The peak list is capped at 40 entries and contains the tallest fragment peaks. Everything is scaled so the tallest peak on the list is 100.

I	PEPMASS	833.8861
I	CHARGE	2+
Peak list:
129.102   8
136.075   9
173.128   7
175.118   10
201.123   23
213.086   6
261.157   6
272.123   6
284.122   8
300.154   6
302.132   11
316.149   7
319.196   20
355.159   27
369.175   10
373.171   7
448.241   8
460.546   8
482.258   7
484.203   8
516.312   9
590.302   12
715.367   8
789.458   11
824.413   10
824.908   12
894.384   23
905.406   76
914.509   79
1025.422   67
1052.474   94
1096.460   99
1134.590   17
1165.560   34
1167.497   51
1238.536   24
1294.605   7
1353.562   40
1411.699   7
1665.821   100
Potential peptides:
* LSLDAAAMEDMAETAK (99%)
Monoisotopic mass: 1665.7590 Da | Intensity explained: 42% | Bonds covered: 9 of 15 | Precursor neutral mass: 1665.758 Da | Order not fixed by the main ion series: L1-S2, E9-A12, T14-K16
Assignments: 319.196 [y_3]; 448.241 [y_4]; 894.384 [y_8]; 1025.422 [y_9]; 1096.460 [y_10]; 1167.497 [y_11]; 1238.536 [y_12]; 1353.562 [y_13]; 201.123 [b_2]; 129.102 [y_1-H2O]; 482.258 [b_5-H2O]; 173.128 [a_2]; 284.122 [internal-AET-H2O]; 300.154 [internal-LDA]; 302.132 [internal-AET]; 316.149 [internal-SLD]; 373.171 [internal-AETA]

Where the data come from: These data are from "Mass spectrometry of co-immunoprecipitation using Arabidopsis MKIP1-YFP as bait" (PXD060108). The sample was obtained from Arabidopsis thaliana. Proteolytic enzyme: trypsin. The experiment used Q Exactive as its mass spectrometer. Where isotope peaks gave a fragment's charge, it was converted to its singly charged m/z.